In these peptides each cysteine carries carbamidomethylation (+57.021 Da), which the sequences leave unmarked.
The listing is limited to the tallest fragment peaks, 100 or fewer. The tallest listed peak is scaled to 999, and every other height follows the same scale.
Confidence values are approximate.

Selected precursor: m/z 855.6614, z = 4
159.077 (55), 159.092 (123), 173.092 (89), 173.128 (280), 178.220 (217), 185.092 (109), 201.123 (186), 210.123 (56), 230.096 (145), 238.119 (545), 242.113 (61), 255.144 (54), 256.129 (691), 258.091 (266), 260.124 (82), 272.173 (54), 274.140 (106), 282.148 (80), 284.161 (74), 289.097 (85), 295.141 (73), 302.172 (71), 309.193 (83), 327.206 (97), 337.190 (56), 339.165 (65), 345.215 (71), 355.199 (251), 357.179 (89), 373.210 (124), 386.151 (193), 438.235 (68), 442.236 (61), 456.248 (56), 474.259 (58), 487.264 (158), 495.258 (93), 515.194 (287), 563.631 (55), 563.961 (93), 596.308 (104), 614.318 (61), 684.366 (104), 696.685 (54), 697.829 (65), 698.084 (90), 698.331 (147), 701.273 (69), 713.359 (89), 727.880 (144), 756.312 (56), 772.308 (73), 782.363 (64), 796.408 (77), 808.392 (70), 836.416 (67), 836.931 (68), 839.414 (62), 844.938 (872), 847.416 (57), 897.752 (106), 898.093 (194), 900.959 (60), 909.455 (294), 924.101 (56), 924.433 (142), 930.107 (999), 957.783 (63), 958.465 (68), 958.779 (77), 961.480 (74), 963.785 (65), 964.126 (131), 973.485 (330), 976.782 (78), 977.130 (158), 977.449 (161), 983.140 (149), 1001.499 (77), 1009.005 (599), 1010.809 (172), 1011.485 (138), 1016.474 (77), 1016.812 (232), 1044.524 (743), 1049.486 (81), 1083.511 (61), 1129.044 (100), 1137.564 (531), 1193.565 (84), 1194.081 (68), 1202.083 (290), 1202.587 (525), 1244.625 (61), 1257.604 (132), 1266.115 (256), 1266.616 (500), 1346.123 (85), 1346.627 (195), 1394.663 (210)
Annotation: 272.173 [y2 +PR], 487.264 [y4 +TN], 713.359 [y6 +PE], 357.179 [y6++], 961.480 [y8 +FT], 684.366 [y11++ +HRI], 727.880 [y12++ +S], 796.408 [y13++ +H], 844.938 [y14++ +P], 563.631 [y14+++], 909.455 [y15++ +E], 973.485 [y16++ +Q], 1009.005 [y17++ +A], 1044.524 [y18++ +A], 696.685 [y18+++], 1137.564 [y19++ +W], 1202.083 [y20++ +E], 1266.115 [y21++ +Q], 1346.123 [y22++ +C], 897.752 [y22+++], 1394.663 [y23++ +P], 930.107 [y23+++], 963.785 [y24+++ +T], 1016.474 [y26+++ +TG], 173.092 [b2 +AT], 274.140 [b3 +T], 373.210 [b4 +V], 474.259 [b5 +T], 255.144 [y2-NH3], 836.416 [y14-NH3++], 1129.044 [y19-NH3++], 1193.565 [y20-NH3++], 1257.604 [y21-NH3++], 256.129 [b3-H2O], 355.199 [b4-H2O], 456.248 [b5-H2O], 614.318 [b7-H2O], 345.215 [a4], 159.077 [int(TG)], 173.128 [int(TV-CO)], 201.123 [int(TV)], 230.096 [int(PC-CO)], 242.113 [int(TGT-H2O)], 258.091 [int(PC)], 260.124 [int(TGT)], 284.161 [int(TTV-H2O)], 289.097 [int(CQ)], 302.172 [int(TTV)], 386.151 [int(PCQ)], 515.194 [int(PCQE)], 701.273 [int(PCQEW)], 772.308 [int(PCQEWA)], 159.092 [imm(W)], 563.961 [y14+++ M+1], 898.093 [y22+++ M+1], 964.126 [y24+++ M+1], 1016.812 [y26+++ M+1], 1202.587 [y20++ M+1], 1266.616 [y21++ M+1], 1346.627 [y22++ M+1]
Assignment: ATTVTGTPCQEWAAQEPHSHRIFTPETNPR (99%)
Calculated monoisotopic mass: 3418.6113 Da
Precursor error: +1.5 ppm
Share of listed intensity explained: 75%
Backbone bonds with an ion: 22 of 29
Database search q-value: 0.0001
Organism: Macaca mulatta
Precursor neutral mass: 3418.616 Da
Residues the ladder does not order: A1-T2, H20-I22, F23-T24, P25-E26, T27-N28, P29-R30

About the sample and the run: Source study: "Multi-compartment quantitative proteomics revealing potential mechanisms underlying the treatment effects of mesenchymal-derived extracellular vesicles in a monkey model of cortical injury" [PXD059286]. This sample is of Macaca mulatta origin. Sample details: material: depleted plasma; health: cortical injury of primary motor cortex; time: 14 days after injury (before second infusion). enzyme=trypsin. MS/MS on Orbitrap Fusion Lumos, fragmentation by HCD.